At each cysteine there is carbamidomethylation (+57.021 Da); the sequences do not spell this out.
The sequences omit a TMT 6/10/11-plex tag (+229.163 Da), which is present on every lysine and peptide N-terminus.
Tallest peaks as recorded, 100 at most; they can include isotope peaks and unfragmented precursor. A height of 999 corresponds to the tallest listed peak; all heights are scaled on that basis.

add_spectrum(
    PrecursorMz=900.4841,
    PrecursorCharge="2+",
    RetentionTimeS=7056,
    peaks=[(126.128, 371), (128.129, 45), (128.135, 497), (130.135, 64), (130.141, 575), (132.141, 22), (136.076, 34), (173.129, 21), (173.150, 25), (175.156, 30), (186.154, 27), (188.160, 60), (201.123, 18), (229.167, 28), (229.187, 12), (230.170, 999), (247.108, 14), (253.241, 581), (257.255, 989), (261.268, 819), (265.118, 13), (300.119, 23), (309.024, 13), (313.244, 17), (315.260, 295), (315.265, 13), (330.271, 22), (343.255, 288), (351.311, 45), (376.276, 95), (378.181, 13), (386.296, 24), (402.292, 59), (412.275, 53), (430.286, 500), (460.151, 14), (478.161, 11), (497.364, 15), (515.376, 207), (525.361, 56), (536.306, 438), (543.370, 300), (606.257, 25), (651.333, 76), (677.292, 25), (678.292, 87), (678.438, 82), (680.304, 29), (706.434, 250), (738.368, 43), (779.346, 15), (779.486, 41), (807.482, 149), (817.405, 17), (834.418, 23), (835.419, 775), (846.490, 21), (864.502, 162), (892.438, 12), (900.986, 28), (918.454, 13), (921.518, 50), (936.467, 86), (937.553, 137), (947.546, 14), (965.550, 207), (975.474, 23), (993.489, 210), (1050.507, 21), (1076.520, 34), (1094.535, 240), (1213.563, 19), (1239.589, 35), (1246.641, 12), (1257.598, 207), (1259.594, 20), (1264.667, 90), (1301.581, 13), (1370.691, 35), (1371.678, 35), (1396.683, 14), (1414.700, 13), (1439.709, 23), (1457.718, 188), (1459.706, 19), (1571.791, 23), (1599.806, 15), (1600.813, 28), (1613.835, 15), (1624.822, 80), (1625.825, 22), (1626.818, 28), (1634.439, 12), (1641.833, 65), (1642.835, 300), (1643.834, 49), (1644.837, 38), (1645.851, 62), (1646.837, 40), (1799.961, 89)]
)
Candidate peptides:
1. ISIYTGTPSDCK [0.99]
Error: -0.2 ppm; Matched intensity: 67%; Backbone bonds with an ion: 11 of 11; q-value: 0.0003; Protein match: Uncharacterized protein (MGAL_10B067132, A0A8B6CJ24); Protein positions: 77-88; Protein's organism: Mytilus galloprovincialis; Stretches of unproven order: none
Interpreted peaks: 230.17 -> whole tag; 835.42 -> y5; 130.14 -> reporter; 430.29 -> b2; 128.14 -> reporter; 536.31 -> y2; 126.13 -> reporter; 543.37 -> b3; 315.26 -> a1; 343.26 -> b1; 706.43 -> b4; 1094.54 -> y8; 993.49 -> y7; 965.55 -> b7; 515.38 -> a3; 1257.60 -> y9; 1457.72 -> y11; 864.50 -> b6; 807.48 -> b5; 937.55 -> a7; 376.28 -> y1; 1264.67 -> b10; 1799.96 -> parent; 936.47 -> y6; 678.44 -> a4; 651.33 -> y3; 130.14 -> reporter; 402.29 -> a2; 525.36 -> b3-H2O; 412.28 -> b2-H2O; 128.13 -> reporter; 738.37 -> y4; 779.49 -> a5; 1370.69 -> y10; 1239.59 -> y9-H2O; 136.08 -> immonium Y; 1076.52 -> y8-H2O; 975.47 -> y7-H2O; 300.12 -> internal PSD; 1439.71 -> y11-H2O; 846.49 -> b6-H2O; 173.13 -> internal SI-CO; 201.12 -> internal SI; 817.41 -> y5-H2O; 460.15 -> internal PSDC; 247.11 -> internal YT-H2O; 947.55 -> b7-H2O; 265.12 -> internal YT; 918.45 -> y6-H2O; 1246.64 -> b10-H2O

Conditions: Sample: Mytilus galloprovincialis. Sample details: run type: fraction series; material: gills; mixed conditions: control, solvent control (acetone) and TDCPP 10 µg/L at 7 and 28 days; extract: high pH reversed-phase peptide fraction; fraction: fraction 5. Protein cleavage by trypsin. The instrument used was LTQ Orbitrap Elite.